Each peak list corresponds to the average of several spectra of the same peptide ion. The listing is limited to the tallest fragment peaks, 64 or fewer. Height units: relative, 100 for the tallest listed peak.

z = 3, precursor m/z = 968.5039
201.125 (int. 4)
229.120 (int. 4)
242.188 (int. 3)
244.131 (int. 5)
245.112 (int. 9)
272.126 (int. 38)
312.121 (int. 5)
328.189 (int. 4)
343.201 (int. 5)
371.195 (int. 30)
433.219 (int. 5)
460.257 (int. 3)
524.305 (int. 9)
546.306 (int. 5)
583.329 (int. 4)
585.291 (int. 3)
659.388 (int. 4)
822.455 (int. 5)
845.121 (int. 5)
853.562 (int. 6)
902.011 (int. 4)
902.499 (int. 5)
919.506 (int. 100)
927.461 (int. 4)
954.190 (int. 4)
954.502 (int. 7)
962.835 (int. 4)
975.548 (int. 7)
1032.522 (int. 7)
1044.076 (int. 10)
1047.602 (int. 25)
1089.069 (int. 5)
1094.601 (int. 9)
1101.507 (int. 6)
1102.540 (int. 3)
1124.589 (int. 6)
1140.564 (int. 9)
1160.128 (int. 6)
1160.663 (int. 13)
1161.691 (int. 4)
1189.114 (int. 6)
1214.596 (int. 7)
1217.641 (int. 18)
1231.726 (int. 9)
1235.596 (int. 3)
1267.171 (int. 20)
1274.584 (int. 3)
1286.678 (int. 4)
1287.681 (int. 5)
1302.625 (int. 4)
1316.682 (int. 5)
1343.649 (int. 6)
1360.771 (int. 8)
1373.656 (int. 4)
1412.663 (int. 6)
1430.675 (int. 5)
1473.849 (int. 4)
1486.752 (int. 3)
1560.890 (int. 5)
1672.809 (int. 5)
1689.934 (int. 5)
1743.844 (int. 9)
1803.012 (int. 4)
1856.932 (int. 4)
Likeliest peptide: [Carbamyl]-DLVVDMTHFIESLEAIKPYIIGNSR
Reliability: 99%
Lower-ranked matches: nothing close
Molecular formula: C130H207N33O40S | Monoisotopic mass: 2902.4899 Da | Backbone bonds with an ion: 20 of 24 | Taxon: Escherichia coli | Order taken from the database: D1-L2, G22-R25
Peak assignments:
- internal-SL, 201.125
- internal-IK, 242.188
- a2, 244.131
- b2, 272.126
- a3, 343.201
- b3, 371.195
- y4, 433.219
- y8++, 460.257
- y9++, 524.305
- y5, 546.306
- b5, 585.291
- y6, 659.388
- y7, 822.455
- y22+++, 845.121
- y16++, 902.011
- y16++ isotope, 902.499
- y8, 919.506
- p-NH3+++, 962.835
- y17++, 975.548
- y18++, 1044.076
- y9, 1047.602
- y19++, 1094.601
- b9, 1101.507
- y20++, 1160.128
- b10, 1214.596
- y21++, 1217.641
- y11, 1231.726
- y22++, 1267.171
- b11, 1343.649
- y12, 1360.771
- b12-H2O, 1412.663
- b12, 1430.675
- y13, 1473.849
- y14, 1560.890
- b14, 1672.809
- y15, 1689.934
- b15, 1743.844
- y16, 1803.012
- b16, 1856.932

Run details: Sample species: Escherichia coli. The experiment used HCD for fragmentation.